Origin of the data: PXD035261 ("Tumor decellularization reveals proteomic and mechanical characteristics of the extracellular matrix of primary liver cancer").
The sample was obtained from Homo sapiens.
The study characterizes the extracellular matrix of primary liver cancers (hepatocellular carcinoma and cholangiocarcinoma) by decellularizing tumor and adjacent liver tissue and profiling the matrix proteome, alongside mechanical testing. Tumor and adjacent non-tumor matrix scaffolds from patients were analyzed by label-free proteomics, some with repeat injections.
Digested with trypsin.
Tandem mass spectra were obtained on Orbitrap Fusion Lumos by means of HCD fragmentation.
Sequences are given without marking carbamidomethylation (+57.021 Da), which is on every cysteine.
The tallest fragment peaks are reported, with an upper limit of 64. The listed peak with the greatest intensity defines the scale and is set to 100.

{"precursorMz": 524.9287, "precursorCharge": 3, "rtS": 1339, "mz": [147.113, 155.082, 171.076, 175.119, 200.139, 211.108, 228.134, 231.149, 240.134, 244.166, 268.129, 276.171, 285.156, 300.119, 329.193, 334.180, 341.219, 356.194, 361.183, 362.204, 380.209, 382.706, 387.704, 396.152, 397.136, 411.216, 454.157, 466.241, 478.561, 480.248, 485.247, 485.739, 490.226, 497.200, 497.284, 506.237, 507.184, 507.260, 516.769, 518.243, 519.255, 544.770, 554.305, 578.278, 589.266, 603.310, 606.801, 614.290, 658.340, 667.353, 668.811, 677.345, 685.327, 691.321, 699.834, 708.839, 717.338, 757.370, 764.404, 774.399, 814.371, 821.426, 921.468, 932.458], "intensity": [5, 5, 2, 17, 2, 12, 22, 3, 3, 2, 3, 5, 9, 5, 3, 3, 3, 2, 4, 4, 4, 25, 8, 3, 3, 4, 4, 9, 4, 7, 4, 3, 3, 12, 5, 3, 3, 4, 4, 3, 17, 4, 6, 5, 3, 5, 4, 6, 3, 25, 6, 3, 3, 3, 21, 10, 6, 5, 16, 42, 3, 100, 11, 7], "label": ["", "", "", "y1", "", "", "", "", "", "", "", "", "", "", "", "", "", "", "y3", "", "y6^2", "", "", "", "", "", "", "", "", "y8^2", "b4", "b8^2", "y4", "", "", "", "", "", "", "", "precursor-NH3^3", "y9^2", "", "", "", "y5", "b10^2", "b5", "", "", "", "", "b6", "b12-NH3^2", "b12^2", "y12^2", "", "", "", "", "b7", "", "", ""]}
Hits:
1) RAQEEAERLEADR (near certain)
Precursor mass error: -0.6 ppm
Cleavages seen: 9 of 12
Protein match: Ezrin (EZR, P15311)
Protein positions: 381-393
Taxon: Homo sapiens
Stretches of unproven order: A2-E4, A11-D12